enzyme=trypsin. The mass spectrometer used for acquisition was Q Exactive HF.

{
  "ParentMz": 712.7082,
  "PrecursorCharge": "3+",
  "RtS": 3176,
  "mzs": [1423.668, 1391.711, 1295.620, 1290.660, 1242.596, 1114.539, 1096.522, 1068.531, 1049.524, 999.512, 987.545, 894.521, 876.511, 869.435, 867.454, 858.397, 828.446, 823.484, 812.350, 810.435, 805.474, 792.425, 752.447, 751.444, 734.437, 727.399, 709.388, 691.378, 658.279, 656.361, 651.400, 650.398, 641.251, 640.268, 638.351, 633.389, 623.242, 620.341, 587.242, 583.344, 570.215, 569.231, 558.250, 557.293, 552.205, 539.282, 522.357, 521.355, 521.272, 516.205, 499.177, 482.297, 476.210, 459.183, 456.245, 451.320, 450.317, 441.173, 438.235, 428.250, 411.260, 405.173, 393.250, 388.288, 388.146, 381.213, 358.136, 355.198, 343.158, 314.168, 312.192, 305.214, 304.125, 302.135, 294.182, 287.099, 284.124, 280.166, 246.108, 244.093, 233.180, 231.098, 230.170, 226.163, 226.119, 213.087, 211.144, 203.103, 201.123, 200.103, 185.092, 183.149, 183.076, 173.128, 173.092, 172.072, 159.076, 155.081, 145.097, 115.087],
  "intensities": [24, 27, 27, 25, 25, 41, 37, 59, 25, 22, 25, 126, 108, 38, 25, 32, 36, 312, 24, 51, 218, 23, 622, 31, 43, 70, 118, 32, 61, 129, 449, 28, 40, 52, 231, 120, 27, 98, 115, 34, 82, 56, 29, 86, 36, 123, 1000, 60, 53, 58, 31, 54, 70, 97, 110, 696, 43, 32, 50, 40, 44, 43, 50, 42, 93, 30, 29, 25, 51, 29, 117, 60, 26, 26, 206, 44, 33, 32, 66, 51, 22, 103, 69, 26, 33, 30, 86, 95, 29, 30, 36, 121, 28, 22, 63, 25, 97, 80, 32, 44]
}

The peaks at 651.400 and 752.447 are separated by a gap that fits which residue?
The gap comes to 101.047. The residue that fits is threonine (T), residue mass 101.048.

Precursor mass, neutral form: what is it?
It is 2135.103 Da, since (m/z − 1.00728) × 3 gives that value.

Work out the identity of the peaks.
y1 (451.320), y1++ (226.163), y2 (522.357), y3 (651.400), y4 (752.447), y5 (823.484), y6 (894.521), b2 (159.076), b3 (246.108), b4 (343.158), b5 (456.245), b6 (557.293), b7 (656.361), b8 (727.399), b9 (828.446), b11 (999.512), b12 (1114.539), b13 (1242.596), y3-H2O (633.389), y4-H2O (734.437), y5-H2O (805.474), y6-H2O (876.511), y10-H2O (1290.660), y11-H2O (1391.711), b5-H2O (438.235), b6-H2O (539.282), b7-H2O (638.351), b8-H2O (709.388), b9-H2O (810.435), b10-H2O (867.454), b12-H2O (1096.522), b14-H2O (1295.620), a5 (428.250), internal-AT-CO (145.097), internal-AT-H2O (155.081), internal-GN (172.072), internal-AT (173.092), internal-TV-CO (173.128), internal-PL-CO (183.149), internal-SP (185.092), internal-QA (200.103), internal-TV (201.123), internal-TE-CO (203.103), internal-PL (211.144), internal-TE-H2O (213.087), internal-TE (231.098), internal-DQ (244.093), internal-ATE-H2O (284.124), internal-GND (287.099), internal-PLT-H2O (294.182), internal-ATE (302.135), internal-PLT (312.192), internal-GSPL (355.198), internal-NDQ (358.136), internal-TGND (388.146), internal-PLTV (411.260), internal-PLTVA (482.297), internal-PLTVAT (583.344), tag ion (305.214)

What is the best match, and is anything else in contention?
TGSPLTVATGNDQAATEAK[TMTpro], probability 0.99